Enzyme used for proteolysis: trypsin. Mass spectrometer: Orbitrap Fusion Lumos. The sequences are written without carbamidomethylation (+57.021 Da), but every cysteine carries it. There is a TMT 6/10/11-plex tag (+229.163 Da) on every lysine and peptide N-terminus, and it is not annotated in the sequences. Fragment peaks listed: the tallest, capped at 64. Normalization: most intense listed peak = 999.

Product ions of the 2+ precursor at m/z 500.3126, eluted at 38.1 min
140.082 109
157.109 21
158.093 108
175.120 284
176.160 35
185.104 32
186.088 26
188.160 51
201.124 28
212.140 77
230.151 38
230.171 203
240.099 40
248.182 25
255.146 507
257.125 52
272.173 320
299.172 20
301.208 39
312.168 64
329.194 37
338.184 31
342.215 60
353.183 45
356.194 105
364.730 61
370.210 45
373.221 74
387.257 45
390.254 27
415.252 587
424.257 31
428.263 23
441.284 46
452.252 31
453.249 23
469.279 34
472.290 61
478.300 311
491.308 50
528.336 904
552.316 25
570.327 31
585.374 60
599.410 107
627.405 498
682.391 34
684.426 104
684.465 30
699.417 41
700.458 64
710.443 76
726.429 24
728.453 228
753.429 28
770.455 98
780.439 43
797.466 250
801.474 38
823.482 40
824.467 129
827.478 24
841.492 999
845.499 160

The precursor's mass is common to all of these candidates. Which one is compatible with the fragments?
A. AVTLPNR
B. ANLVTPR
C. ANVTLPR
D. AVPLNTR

B. How many b and y ions does each candidate match? 3 for A, 11 for B, 7 for C and 3 for D.

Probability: 99%
Ions assigned: y1-H2O+ = 157.109; y1-NH3+ = 158.093; y1+ = 175.120; internal-VT = 201.124; cleaved tag = 230.171; y2-NH3+ = 255.146; y2+ = 272.173; b1+ = 301.208; y3-NH3+ = 356.194; y3+ = 373.221; a2+ = 387.257; b2+ = 415.252; y4+ = 472.290; prec-H2O++ = 491.308; b3+ = 528.336; y5+ = 585.374; a4+ = 599.410; b4+ = 627.405; y6-NH3+ = 682.391; y6+ = 699.417; a5+ = 700.458; b5-H2O+ = 710.443; b5+ = 728.453